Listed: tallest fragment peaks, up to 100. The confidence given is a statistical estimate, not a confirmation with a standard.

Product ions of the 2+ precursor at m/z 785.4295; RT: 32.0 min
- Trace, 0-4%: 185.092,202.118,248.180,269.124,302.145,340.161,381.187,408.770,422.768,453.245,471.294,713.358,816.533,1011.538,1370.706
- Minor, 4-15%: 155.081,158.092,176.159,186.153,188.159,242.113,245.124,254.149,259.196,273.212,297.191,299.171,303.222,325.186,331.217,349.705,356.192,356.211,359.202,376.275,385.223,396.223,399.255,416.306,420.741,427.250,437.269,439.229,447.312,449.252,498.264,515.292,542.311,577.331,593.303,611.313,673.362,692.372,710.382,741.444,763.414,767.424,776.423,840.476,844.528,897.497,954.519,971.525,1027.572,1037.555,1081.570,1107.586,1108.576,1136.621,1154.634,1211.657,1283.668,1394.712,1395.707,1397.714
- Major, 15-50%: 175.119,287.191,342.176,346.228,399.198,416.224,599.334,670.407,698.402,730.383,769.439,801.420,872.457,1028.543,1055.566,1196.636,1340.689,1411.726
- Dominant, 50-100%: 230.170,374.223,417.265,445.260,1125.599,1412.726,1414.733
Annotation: [(175.12, "y1"), (359.20, "y3"), (416.22, "y4"), (515.29, "y5"), (673.36, "y7"), (730.38, "y8"), (801.42, "y9"), (872.46, "y10"), (971.53, "y11"), (1028.54, "y12"), (1125.60, "y13"), (1196.64, "y14"), (1283.67, "y15"), (287.19, "b1"), (374.22, "b2"), (445.26, "b3"), (542.31, "b4"), (599.33, "b5"), (698.40, "b6"), (769.44, "b7"), (840.48, "b8"), (897.50, "b9"), (954.52, "b10"), (1055.57, "b11"), (1154.63, "b12"), (1211.66, "b13"), (158.09, "y1-17"), (245.12, "y2-17"), (342.18, "y3-17"), (399.20, "y4-17"), (498.26, "y5-17"), (713.36, "y8-17"), (1107.59, "y13-18"), (1108.58, "y13-17"), (356.21, "b2-18"), (427.25, "b3-18"), (1037.56, "b11-18"), (1136.62, "b12-18"), (259.20, "a1"), (346.23, "a2"), (417.27, "a3"), (670.41, "a6"), (741.44, "a7"), (1027.57, "a11"), (776.42, "precursor-18(2+)"), (155.08, "internal PG"), (185.09, "internal PS"), (242.11, "internal GPS"), (254.15, "internal PGV"), (299.17, "internal GVAA"), (325.19, "internal APGV"), (396.22, "internal PGVAA"), (453.25, "internal PGVAAG"), (230.17, "tag ion")]
Top hit: (tmt)-GSAPGVAAGGTVGPSR (firm, 99%)
Formula: C63[13C]4H113N20[15N]O22
Error: -1.9 ppm
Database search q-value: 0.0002
Observed mass: 1568.844 Da
Residues the ladder does not order: P14-S15

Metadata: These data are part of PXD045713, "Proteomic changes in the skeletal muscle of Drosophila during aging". The sample comes from Drosophila melanogaster. Sample details: run type: fraction series; strain: w1118; material: thorax (skeletal muscle), male; mixed conditions: age 1 week and 8 weeks; fraction: 10. Proteolysis was carried out with trypsin. The spectra come from Orbitrap Fusion, and fragmentation was by HCD.